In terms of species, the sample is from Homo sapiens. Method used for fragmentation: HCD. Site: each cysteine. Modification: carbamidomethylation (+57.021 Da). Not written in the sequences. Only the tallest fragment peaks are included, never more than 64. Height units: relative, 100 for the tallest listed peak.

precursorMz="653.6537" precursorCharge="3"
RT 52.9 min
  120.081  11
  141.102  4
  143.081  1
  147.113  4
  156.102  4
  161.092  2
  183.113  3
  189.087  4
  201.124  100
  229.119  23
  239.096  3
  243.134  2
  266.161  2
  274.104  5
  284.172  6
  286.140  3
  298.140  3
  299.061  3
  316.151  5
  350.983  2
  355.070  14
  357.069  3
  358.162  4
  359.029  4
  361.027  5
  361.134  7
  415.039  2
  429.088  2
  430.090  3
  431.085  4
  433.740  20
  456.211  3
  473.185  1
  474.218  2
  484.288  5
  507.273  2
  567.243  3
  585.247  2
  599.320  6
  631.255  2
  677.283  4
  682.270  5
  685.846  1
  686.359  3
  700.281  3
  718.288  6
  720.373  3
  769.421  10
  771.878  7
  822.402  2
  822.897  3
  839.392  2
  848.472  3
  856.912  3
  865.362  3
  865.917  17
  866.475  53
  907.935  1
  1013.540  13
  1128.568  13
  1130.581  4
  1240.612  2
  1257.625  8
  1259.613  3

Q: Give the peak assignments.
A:
147.113: y1
284.172: y2
484.288: y4
599.320: y5
769.421: y7
866.475: y8
433.740: y8++
1013.540: y9
507.273: y9++
1128.568: y10
1257.625: y11
685.846: y12++
771.878: y14++
822.402: y15++
865.917: y16++
229.119: b2
316.151: b3
474.218: b5
266.161: y2-H2O
848.472: y8-H2O
856.912: y16-H2O++
298.140: b3-H2O
456.211: b5-H2O
201.124: a2
161.092: ST-CO internal
189.087: ST internal
243.134: LE internal
274.104: TGD internal
286.140: GDL internal
358.162: DLE internal
361.134: STGD internal
473.185: DLED internal
120.081: F immonium

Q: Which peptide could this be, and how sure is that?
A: N[+0.9840]ISTGDLEDFPGLDSLHK [99%]

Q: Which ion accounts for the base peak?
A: mz=201.124; ion=a2; description=the first 2 residues (NI), charge 1+, minus CO